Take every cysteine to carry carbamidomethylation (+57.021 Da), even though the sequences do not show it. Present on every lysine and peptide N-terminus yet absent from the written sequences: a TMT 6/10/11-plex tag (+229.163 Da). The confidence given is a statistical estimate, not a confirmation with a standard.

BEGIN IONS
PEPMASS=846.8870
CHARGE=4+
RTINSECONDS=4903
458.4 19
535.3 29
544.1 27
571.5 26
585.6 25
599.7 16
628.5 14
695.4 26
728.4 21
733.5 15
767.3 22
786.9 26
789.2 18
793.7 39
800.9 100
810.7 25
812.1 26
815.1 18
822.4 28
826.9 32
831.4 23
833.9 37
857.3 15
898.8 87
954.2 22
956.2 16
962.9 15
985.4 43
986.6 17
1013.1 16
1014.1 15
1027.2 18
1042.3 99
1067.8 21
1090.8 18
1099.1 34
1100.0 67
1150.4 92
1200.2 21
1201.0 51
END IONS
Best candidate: VEIGGDGQTTDGTEPSHM[Oxidation]HYALDENYFR (near certain, 99%)
Elemental formula: C142[13C]4H215N38[15N]O52S
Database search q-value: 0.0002
Protein match: Galactocerebrosidase (GALC, P54803)
Observed mass: 3383.519 Da
Residues the ladder does not order: V1-E2, G5-Q8, G12-T13, P15-H17, M18-A21, L22-D23, E24-R28
What each peak is:
m/z 728.4: y5
m/z 898.8: y14++
m/z 962.9: y15++
m/z 1042.3: y17++
m/z 695.4: y17+++
m/z 733.5: y18+++
m/z 1150.4: y19++
m/z 767.3: y19+++
m/z 1201.0: y20++
m/z 800.9: y20+++
m/z 458.4: b2
m/z 571.5: b3
m/z 628.5: b4
m/z 544.1: b9++
m/z 956.2: b17++
m/z 810.7: b21+++
m/z 954.2: y15-H2O++
m/z 599.7: y14+++ or y4

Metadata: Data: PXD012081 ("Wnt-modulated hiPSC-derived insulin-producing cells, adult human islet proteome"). Taxonomy: Homo sapiens. Proteins were cut into peptides with trypsin. Acquisition: CID on Orbitrap Fusion. MS2 resolution: low (0.5 m/z tolerance).